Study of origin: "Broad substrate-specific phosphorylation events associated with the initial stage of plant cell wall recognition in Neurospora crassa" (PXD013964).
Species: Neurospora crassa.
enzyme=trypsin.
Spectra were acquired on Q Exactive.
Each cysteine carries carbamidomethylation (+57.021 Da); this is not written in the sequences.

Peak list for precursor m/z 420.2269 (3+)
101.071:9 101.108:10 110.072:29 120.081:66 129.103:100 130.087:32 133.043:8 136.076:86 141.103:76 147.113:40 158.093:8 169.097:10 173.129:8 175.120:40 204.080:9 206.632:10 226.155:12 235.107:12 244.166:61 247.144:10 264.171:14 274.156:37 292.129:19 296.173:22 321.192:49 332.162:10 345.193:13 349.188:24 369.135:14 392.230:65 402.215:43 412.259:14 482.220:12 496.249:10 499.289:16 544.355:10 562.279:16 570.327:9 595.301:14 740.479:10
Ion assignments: imm. Q 101.071 | imm. K 101.108 | imm. F 120.081 | y1-H2O 129.103 | y1-NH3 130.087 | b3-H2O^2 141.103 | y1 147.113 | y4^2 206.632 | y2-H2O 226.155 | y2 244.166 | y4 412.259 | y5 499.289 | y6 570.327
Rank 1: VKADQFASPAPK
Est. probability: 0.90
Theoretical neutral mass: 1257.6717 Da | Matched intensity: 43% | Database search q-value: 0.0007 | Protein: NAD dependent epimerase/dehydratase (NCU00884, Q7SFE7) | Position in protein: 279-290 | Observed mass: 1257.659 Da